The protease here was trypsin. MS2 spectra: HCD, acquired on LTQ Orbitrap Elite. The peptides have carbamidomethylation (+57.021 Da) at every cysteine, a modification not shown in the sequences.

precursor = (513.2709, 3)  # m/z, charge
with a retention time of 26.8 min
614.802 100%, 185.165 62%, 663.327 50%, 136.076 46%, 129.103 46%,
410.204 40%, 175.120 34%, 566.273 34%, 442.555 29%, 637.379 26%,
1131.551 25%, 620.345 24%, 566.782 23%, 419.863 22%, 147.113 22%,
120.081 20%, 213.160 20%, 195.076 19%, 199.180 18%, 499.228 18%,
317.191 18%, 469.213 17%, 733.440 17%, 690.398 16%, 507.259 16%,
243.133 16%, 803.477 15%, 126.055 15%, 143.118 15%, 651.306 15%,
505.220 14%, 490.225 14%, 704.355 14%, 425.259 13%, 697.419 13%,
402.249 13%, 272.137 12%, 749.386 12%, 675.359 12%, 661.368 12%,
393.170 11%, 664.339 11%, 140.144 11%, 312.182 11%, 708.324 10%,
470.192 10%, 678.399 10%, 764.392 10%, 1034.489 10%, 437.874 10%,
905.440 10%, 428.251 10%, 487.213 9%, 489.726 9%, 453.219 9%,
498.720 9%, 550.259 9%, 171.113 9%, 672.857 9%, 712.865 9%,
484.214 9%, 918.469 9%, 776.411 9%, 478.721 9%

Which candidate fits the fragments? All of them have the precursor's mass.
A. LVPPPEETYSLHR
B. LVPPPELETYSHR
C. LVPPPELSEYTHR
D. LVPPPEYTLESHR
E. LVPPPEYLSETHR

A, which is LVPPPEETYSLHR.

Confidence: confident
Annotated peaks: 175.120 = y1; 312.182 = y2; 425.259 = y3; 675.359 = y5; 776.411 = y6; 905.440 = y7; 453.219 = y7(2+); 1034.489 = y8; 1131.551 = y9; 566.273 = y9(2+); 614.802 = y10(2+); 410.204 = y10(3+); 663.327 = y11(2+); 442.555 = y11(3+); 712.865 = y12(2+); 213.160 = b2; 704.355 = y12-NH3(2+); 185.165 = a2; 507.259 = p-H2O(3+); 136.076 = imm. Y